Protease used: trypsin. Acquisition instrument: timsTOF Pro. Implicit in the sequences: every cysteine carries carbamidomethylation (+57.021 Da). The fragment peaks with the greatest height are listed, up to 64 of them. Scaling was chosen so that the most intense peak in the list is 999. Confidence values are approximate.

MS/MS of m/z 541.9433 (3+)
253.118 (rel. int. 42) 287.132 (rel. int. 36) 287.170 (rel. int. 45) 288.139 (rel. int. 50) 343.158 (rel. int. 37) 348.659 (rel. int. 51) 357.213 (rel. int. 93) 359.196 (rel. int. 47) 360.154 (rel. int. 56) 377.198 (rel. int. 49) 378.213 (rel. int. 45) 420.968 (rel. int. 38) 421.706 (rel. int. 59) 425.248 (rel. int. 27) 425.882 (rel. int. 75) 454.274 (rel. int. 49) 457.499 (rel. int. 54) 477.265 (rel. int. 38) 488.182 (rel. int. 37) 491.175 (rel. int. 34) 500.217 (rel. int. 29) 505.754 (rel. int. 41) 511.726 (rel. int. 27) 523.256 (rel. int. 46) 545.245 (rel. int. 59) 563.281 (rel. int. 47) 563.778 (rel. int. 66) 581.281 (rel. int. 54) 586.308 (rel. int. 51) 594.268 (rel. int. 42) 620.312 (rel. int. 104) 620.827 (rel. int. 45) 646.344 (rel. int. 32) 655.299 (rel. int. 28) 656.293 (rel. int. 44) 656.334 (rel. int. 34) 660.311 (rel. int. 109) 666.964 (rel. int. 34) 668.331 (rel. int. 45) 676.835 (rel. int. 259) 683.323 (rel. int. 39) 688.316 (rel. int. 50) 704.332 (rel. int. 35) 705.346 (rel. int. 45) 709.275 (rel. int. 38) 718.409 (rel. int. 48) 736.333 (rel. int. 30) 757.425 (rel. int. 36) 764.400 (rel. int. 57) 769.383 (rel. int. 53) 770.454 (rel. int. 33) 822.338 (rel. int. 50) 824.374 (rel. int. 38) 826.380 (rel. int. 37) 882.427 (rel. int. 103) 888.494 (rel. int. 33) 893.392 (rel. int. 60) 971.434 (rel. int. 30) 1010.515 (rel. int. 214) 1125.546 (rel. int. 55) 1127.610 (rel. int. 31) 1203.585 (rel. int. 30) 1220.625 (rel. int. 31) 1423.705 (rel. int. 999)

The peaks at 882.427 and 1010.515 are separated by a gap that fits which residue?
The gap is 128.088, which matches lysine (K), residue mass 128.095.

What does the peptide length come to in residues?
Length: 14 residues.

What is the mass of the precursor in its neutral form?
Multiplying (m/z − 1.00728) by 3 gives a neutral mass of 1622.808 Da.

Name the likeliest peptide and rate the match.
SLANIDKNLDYETK
Posterior probability: 99%

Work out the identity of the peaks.
internal-IDK at 357.213 | y3-H2O at 359.196 | y3 at 377.198 | y8++ at 505.754 | y9++ at 563.281 | y5 at 655.299 | y11-NH3++ at 668.331 | y11++ at 676.835 | y7 at 882.427 | y8 at 1010.515 | y9 at 1125.546 | y10-H2O at 1220.625 | y12 at 1423.705

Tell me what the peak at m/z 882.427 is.
Ion: y7. m/z: 882.427. Corresponds to the last 7 residues (NLDYETK), charge 1+.